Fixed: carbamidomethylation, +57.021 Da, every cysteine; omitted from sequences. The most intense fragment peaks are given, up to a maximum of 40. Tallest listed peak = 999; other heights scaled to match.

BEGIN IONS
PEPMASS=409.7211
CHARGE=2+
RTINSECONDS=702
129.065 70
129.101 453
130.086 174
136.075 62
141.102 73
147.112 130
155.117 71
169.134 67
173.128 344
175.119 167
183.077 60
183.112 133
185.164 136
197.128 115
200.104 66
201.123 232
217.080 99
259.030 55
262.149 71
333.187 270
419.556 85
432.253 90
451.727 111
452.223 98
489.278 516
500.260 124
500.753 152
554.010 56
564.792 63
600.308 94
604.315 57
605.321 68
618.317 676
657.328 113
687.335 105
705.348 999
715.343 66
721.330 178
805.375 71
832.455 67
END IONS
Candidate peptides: {"LSEGVASR": "near certain, 99%"}
Calculated mass: 817.4294 Da | Matched intensity: 57% | Bond coverage: 7 of 7 | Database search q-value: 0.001 | Organism: Caenorhabditis elegans | Neutral mass: 817.428 Da
Peaks accounted for: a2 (173.128) | y1 (175.119) | b2-H2O (183.112) | b2 (201.123) | int SE (217.080) | y2 (262.149) | y3 (333.187) | y4 (432.253) | y5 (489.278) | y6-H2O (600.308) | y6 (618.317) | y7-H2O (687.335) | y7 (705.348)

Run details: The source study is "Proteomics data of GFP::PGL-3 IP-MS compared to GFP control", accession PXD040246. Organism(s): Caenorhabditis elegans. Sample conditions: material: embryos; treatment: heat stress (26 °C); extract: GFP-Trap immunoprecipitation. The proteins underwent trypsin digestion. Fragmentation by HCD; spectra measured on Orbitrap Exploris 480.